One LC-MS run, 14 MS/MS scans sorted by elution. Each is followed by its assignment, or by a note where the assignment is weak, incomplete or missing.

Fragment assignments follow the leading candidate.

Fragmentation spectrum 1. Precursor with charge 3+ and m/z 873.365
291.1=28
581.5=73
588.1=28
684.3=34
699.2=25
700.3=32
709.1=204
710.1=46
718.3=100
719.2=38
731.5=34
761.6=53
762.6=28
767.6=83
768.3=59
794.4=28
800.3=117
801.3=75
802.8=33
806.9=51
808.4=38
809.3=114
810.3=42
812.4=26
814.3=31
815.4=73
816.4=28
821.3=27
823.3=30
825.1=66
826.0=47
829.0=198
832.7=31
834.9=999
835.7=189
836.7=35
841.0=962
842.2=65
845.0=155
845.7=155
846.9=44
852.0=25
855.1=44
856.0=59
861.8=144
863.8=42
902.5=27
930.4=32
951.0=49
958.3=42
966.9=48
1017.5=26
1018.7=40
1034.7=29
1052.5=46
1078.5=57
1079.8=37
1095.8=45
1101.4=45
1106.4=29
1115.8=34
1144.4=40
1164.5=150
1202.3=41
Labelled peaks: 291.1 y3, 581.5 y13 2+, 588.1 b6-H3PO4, 709.1 y16 2+ or b15-H3PO4 2+, 718.3 y8, 719.2 y8 isotope, 809.3 b17-H3PO4 2+, 841.0 prec-H3PO4 3+, 845.0 y19 2+, 930.4 b8, 966.9 y21 2+, 1078.5 b22 2+, 1115.8 b24-H3PO4 2+, 1164.5 b24 2+, 1202.3 b11
Sequence: SDQSS(ph)TEDSGKPTGGNSGKPTGGDSGK, probability 0.40; SDQS(ph)STEDSGKPTGGNSGKPTGGDSGK, probability 0.35; SDQSST(ph)EDSGKPTGGNSGKPTGGDSGK, probability 0.10; S(ph)DQSSTEDSGKPTGGNSGKPTGGDSGK, probability 0.05
The peaks do not settle the modification site.

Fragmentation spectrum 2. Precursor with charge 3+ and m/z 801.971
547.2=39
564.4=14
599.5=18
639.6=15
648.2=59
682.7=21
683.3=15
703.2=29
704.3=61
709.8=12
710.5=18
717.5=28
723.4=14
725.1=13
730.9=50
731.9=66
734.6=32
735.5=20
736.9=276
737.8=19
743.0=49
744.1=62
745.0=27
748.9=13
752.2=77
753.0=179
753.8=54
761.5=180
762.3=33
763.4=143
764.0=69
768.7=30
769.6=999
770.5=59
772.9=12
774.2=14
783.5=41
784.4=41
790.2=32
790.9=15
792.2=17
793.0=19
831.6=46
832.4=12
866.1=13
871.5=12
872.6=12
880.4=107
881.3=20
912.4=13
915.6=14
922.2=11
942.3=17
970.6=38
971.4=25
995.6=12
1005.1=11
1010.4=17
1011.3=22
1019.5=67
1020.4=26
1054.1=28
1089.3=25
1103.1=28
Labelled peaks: 547.2 b5-H3PO4, 717.5 b12 2+, 731.9 y13 2+, 769.6 prec-H3PO4 3+, 880.4 y16 2+, 1011.3 b9-H3PO4, 1019.5 y18 2+, 1054.1 y19-H3PO4 2+, 1103.1 y19 2+
Sequence: AKS(ph)PT(ph)PSLS(ph)PARNS(ph)DQEGGGK, probability 0.90

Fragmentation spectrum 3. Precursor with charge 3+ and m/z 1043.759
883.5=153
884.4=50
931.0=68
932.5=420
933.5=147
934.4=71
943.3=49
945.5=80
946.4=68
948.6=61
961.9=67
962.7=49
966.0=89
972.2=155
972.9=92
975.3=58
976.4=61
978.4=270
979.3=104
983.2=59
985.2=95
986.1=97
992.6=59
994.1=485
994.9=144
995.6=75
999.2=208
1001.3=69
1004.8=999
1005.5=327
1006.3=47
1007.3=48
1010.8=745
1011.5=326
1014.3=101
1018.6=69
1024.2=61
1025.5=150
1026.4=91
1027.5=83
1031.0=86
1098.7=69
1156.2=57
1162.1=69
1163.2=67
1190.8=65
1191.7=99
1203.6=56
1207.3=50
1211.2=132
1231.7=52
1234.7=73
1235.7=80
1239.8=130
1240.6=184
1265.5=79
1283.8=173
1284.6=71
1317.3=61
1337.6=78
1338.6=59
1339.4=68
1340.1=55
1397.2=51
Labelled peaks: 932.5 y16 2+, 1010.8 prec-H3PO4 3+, 1191.7 y21 2+, 1265.5 b12, 1283.8 y23 2+, 1397.2 y25 2+
Sequence: STFVQSPADAC(cam)TPPDTSS(ph)ASEDEGS(ph)LRR selected as M+1, probability 0.10; STFVQSPADAC(cam)TPPDTSSAS(ph)EDEGS(ph)LRR selected as M+1, probability 0.10; STFVQSPADAC(cam)TPPDTS(ph)SASEDEGS(ph)LRR selected as M+1, probability 0.10; STFVQSPADAC(cam)TPPDTS(ph)S(ph)ASEDEGSLRR selected as M+1, probability 0.10
The peaks do not settle the modification site.

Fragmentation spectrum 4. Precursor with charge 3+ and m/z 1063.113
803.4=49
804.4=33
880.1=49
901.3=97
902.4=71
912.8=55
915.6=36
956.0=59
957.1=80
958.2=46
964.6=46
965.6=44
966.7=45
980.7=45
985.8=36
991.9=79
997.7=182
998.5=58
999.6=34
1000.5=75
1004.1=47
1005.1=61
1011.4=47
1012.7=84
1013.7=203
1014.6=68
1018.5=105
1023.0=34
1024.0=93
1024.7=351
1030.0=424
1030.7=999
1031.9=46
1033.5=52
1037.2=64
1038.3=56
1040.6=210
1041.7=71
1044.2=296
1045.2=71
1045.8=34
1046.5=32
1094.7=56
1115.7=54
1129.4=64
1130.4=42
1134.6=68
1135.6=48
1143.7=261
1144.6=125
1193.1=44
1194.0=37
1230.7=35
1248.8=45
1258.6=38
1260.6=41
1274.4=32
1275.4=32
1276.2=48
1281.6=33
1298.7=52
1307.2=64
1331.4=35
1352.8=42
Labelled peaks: 803.4 b7-H3PO4, 804.4 b7-H3PO4 isotope, 901.3 b7, 902.4 b7 isotope, 1129.4 y10, 1130.4 y10 isotope, 1143.7 y22 2+, 1331.4 y12
Sequence: KYS(ph)DVEVPASVTGHSFASDGDSGTC(cam)S(ph)PLR selected as M+1, probability 0.55; KYS(ph)DVEVPASVTGHSFASDGDS(ph)GTC(cam)SPLR selected as M+1, probability 0.05; KYS(ph)DVEVPASVTGHSFASDGDSGT(ph)C(cam)SPLR selected as M+1, probability 0.05
The peaks do not settle the modification site.

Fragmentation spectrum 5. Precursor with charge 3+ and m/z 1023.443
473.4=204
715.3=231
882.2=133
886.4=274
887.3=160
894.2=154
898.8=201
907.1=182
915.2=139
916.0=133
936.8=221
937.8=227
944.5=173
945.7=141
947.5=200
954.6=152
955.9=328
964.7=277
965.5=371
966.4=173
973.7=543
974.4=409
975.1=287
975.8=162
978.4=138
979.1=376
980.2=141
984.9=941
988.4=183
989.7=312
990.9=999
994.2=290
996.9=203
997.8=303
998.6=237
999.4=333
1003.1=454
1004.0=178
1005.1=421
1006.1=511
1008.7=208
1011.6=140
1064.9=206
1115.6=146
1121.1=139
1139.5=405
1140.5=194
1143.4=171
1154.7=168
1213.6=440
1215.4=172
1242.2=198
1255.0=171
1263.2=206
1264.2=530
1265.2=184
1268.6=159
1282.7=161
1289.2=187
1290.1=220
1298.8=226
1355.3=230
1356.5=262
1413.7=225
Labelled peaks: 473.4 y4, 715.3 y6, 955.9 b16-H2O 2+, 964.7 b17-H3PO4 2+ or b16 2+, 990.9 prec-H3PO4 3+, 1139.5 y10, 1140.5 y10 isotope, 1154.7 y20 2+, 1213.6 y22-H3PO4 2+, 1289.2 b22-H2O 2+, 1355.3 b24-H3PO4 2+ or b23 2+
Sequence: EREESEDELEETNGS(ph)NPVDIEIDPNK selected as M+1, probability 0.15; EREES(ph)EDELEETNGSNPVDIEIDPNK selected as M+1, probability 0.15; EREESEDELEET(ph)NGSNPVDIEIDPNK selected as M+1, probability 0.15; EREESEDELEET(ph)N(deam)GSNPVDIEIDPNK, probability 0.05

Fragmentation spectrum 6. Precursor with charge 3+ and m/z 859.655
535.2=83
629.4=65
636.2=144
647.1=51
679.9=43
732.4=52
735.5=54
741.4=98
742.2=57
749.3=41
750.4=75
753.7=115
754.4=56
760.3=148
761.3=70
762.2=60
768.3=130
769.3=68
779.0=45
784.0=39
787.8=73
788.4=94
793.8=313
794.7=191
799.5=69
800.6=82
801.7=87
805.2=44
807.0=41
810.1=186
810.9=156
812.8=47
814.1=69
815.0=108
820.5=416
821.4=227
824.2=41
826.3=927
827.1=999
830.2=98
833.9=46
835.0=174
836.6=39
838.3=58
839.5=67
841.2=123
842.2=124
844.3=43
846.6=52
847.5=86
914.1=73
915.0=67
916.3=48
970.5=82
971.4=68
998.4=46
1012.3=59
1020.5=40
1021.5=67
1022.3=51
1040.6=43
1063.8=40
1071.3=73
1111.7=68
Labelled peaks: 535.2 y5, 636.2 y6, 749.3 y7, 760.3 b7-H3PO4, 761.3 b7-H3PO4 isotope, 820.5 y8, 827.1 prec-H3PO4 3+, 830.2 b15-H3PO4 2+ or a7
Sequence: LS(ph)DGEYIS(ph)DGEEGEDAITGDTDK selected as M+1, probability 0.85

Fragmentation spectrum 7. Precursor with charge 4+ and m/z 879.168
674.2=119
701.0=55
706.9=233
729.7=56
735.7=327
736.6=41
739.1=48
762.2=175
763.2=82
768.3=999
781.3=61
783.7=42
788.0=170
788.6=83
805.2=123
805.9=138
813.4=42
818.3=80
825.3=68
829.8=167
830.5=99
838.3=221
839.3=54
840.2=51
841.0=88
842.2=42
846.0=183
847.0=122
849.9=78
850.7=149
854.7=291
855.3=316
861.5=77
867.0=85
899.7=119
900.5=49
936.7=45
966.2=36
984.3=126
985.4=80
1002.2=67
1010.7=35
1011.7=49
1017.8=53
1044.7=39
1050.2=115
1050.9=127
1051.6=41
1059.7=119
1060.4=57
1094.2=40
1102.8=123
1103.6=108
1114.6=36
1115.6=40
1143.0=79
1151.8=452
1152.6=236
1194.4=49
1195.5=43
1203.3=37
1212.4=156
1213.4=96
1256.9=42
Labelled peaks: nothing assigned
Sequence: unassigned

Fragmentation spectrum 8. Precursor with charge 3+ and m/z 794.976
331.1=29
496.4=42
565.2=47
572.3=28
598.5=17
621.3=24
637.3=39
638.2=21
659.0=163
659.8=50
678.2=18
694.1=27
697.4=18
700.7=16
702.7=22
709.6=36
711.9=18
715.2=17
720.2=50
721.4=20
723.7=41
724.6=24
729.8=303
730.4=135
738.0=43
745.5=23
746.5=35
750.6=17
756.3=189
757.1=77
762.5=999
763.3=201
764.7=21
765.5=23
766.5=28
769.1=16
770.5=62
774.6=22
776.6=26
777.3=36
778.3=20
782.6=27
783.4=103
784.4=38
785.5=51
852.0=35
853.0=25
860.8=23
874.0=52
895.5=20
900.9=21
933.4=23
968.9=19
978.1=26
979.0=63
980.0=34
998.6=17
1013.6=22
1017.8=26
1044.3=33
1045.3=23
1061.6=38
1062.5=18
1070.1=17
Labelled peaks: nothing assigned
Sequence: no peptide assigned

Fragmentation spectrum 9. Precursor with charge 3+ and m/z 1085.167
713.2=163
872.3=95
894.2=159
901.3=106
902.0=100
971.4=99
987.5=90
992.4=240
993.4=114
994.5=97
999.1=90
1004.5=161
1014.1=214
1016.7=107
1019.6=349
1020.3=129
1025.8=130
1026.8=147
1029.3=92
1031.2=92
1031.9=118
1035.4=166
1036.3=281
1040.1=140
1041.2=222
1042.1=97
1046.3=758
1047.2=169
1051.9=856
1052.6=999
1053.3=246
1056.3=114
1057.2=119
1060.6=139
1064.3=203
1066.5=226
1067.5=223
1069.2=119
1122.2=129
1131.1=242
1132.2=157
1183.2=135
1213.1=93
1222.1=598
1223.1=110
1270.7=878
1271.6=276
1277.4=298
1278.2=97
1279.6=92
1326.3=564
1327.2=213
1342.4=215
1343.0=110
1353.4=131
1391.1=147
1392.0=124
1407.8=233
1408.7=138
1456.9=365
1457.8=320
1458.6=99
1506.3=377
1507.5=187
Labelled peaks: 872.3 y16 2+, 992.4 y9, 993.4 y9 isotope, 1052.6 prec-H3PO4 3+, 1131.1 b20 2+, 1222.1 y22 2+, 1270.7 y23 2+, 1342.4 b25-H3PO4 2+ or y25-H3PO4 2+, 1391.1 y25 2+ or b25 2+, 1407.8 y26-H3PO4 2+, 1456.9 y26 2+, 1506.3 y27 2+
Sequence: LQVMIQPSEDIVRPENGPEQPQAGS(ph)SAS(ph)K selected as M+1, probability 0.30; LQVMIQPSEDIVRPENGPEQPQAGS(ph)S(ph)ASK selected as M+1, probability 0.30; LQVMIQPSEDIVRPENGPEQPQAGSS(ph)AS(ph)K selected as M+1, probability 0.25
The peaks do not settle the modification site.

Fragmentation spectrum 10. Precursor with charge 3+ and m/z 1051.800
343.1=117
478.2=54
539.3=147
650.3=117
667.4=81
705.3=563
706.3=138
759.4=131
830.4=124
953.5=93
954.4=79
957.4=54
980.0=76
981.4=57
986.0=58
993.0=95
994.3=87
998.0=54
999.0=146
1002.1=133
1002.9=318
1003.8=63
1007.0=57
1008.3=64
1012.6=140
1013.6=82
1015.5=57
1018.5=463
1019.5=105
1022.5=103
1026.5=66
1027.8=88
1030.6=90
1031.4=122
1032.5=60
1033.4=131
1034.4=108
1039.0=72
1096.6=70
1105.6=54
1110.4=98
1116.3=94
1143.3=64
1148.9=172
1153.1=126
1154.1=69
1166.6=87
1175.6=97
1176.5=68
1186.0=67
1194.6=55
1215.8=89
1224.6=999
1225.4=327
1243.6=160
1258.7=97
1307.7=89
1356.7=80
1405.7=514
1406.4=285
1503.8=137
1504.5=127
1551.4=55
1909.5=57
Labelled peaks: 343.1 y3, 539.3 y5, 650.3 y6-NH3, 667.4 y6, 705.3 b7, 830.4 y7, 957.4 b19 2+, 999.0 y17 2+, 1012.6 y9-H3PO4, 1013.6 y9-H3PO4 isotope, 1018.5 prec-H3PO4 3+, 1096.6 b21-H2O 2+, 1105.6 b21 2+, 1110.4 y9, 1153.1 b22-H2O 2+, 1175.6 y22-H3PO4 2+, 1194.6 b23-H3PO4 2+, 1224.6 y22 2+, 1225.4 y23-H3PO4 2+, 1243.6 b23 2+, 1258.7 b24-H3PO4 2+, 1307.7 b24 2+, 1405.7 b26 2+, 1503.8 b28 2+
Sequence: VQPPSPVPPGAEAS(ph)DSSDDES(ph)LYQPVPVK selected as M+1, probability 0.30; VQPPSPVPPGAEAS(ph)DSS(ph)DDESLYQPVPVK selected as M+1, probability 0.15; VQPPSPVPPGAEAS(ph)DS(ph)SDDESLYQPVPVK selected as M+1, probability 0.15; VQPPSPVPPGAEASDSS(ph)DDES(ph)LYQPVPVK selected as M+1, probability 0.10
The peaks do not settle the modification site.

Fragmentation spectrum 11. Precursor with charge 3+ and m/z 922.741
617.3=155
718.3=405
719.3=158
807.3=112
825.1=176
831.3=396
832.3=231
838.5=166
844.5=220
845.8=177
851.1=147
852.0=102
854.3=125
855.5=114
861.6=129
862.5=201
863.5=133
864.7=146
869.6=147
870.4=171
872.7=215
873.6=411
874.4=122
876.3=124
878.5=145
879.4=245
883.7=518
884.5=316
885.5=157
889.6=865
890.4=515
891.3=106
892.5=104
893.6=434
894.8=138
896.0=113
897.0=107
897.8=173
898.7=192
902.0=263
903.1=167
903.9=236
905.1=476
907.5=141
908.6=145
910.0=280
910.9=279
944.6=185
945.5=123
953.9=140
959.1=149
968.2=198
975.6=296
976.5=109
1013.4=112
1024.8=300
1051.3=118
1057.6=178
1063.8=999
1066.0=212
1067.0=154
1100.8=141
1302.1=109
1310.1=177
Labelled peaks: 617.3 y5, 718.3 y6, 719.3 y6 isotope, 831.3 y7, 832.3 y7 isotope, 862.5 b16-H3PO4 2+, 889.6 prec-H3PO4 3+, 893.6 y23 3+, 944.6 y8, 945.5 y8 isotope, 968.2 b17 2+, 975.6 b18-H3PO4 2+, 1013.4 b10-H3PO4, 1024.8 b18 2+, 1057.6 y9, 1310.1 b23 2+
Sequence: SFPSRS(ph)PSQGDEDS(ph)ALILTQDNLK selected as M+1, probability 0.30; S(ph)FPSRSPSQGDEDS(ph)ALILTQDNLK selected as M+1, probability 0.10; SFPS(ph)RSPSQGDEDS(ph)ALILTQDNLK selected as M+1, probability 0.10; S(ph)FPSRS(ph)PSQGDEDSALILTQDNLK selected as M+1, probability 0.10
The peaks do not settle the modification site.

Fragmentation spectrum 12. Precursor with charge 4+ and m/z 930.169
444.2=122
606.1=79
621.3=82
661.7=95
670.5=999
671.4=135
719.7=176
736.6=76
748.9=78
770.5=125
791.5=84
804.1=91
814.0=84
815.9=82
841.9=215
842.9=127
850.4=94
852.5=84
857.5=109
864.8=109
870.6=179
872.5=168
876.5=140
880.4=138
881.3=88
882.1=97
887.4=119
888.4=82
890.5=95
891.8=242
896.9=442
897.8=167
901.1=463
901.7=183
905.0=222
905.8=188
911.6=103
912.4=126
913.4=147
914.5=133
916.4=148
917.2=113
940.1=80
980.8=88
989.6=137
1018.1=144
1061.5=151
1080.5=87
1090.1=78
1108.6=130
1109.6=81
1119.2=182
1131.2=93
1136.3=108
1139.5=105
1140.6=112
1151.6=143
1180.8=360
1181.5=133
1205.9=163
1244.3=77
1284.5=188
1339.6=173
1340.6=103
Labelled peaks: 444.2 y9 2+, 670.5 y13 2+, 770.5 y15 2+, 887.4 y9, 888.4 y9 isotope, 890.5 b18 2+, 940.1 b19 2+, 989.6 b20 2+, 1018.1 y20 2+, 1061.5 y21 2+, 1119.2 y22 2+, 1136.3 b11, 1180.8 b24-H2O 2+, 1339.6 y13
Sequence: VGLVEDS(ph)PSTAGDGDDSPVVSLTVPSTS(ph)PPSSSGLSR selected as M+1, probability 0.50; VGLVEDSPS(ph)TAGDGDDSPVVSLTVPSTS(ph)PPSSSGLSR selected as M+1, probability 0.10; VGLVEDS(ph)PSTAGDGDDSPVVSLTVPST(ph)SPPSSSGLSR selected as M+1, probability 0.05; VGLVEDS(ph)PSTAGDGDDSPVVSLTVPS(ph)TSPPSSSGLSR selected as M+1, probability 0.05
The peaks do not settle the modification site.

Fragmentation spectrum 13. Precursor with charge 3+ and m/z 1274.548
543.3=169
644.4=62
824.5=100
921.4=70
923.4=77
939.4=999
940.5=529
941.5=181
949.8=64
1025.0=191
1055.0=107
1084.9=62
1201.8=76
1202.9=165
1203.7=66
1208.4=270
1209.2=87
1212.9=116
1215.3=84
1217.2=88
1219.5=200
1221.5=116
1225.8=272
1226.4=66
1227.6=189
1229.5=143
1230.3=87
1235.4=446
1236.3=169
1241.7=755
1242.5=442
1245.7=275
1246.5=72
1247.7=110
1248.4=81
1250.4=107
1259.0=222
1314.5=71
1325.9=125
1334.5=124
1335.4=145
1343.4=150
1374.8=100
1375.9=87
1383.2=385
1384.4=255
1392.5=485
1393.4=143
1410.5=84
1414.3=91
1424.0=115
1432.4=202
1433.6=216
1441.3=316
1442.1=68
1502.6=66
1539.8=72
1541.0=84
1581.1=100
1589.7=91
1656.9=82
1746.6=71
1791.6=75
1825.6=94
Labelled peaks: 543.3 y5, 644.4 y6, 824.5 y8-H2O, 921.4 y9-H2O, 939.4 y9, 940.5 y9 isotope, 1221.5 y23 2+, 1241.7 prec-H3PO4 3+, 1245.7 b23 2+, 1248.4 b11-H2O, 1334.5 y25 2+, 1392.5 b26-H3PO4 2+, 1441.3 b26 2+, 1502.6 y14, 1539.8 b29-H3PO4 2+
Sequence: GHDLS(ph)PLAS(ph)DILTNTSGSM(ox)DEGDDYLPPTTPAVEK selected as M+2, probability 0.10; GHDLS(ph)PLASDILTNTS(ph)GSM(ox)DEGDDYLPPTTPAVEK selected as M+2, probability 0.10; GHDLS(ph)PLASDILTNTSGS(ph)M(ox)DEGDDYLPPTTPAVEK selected as M+2, probability 0.10; GHDLSPLASDILTNTS(ph)GS(ph)M(ox)DEGDDYLPPTTPAVEK selected as M+2, probability 0.10
The peaks do not settle the modification site.

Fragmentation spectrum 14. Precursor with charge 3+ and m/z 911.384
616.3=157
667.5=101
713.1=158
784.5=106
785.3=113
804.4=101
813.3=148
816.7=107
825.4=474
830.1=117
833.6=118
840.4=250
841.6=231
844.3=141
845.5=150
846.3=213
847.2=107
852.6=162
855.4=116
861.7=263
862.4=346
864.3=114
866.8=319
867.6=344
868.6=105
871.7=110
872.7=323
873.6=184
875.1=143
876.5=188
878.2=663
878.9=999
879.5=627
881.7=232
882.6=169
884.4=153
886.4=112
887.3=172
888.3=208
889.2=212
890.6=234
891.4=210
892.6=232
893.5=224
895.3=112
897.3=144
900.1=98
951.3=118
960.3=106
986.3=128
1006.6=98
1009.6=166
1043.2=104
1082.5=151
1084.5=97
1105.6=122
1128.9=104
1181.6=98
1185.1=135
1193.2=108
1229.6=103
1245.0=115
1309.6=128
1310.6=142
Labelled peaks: 616.3 y5, 825.4 b15 2+, 840.4 y7, 878.9 prec-H3PO4 3+, 886.4 b9-H3PO4, 951.3 y8-H2O, 1009.6 b19-H3PO4 2+, 1082.5 y9, 1181.6 y10, 1309.6 y11 or b12
Sequence: TTGS(ph)PSDEEPEVLQVLEGS(ph)PQDEK selected as M+1, probability 0.40; T(ph)TGSPSDEEPEVLQVLEGS(ph)PQDEK selected as M+1, probability 0.15; TTGSPS(ph)DEEPEVLQVLEGS(ph)PQDEK selected as M+1, probability 0.10
The peaks do not settle the modification site.

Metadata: Organism of origin: Mus musculus. Sample details: material: hippocampus; time: 9 months of age; extract: TiO2-enriched phosphopeptides. The peptides result from digestion with trypsin. MS/MS on LTQ Orbitrap Elite, fragmentation by CID. The fragment scans are low resolution (about ±0.5 m/z).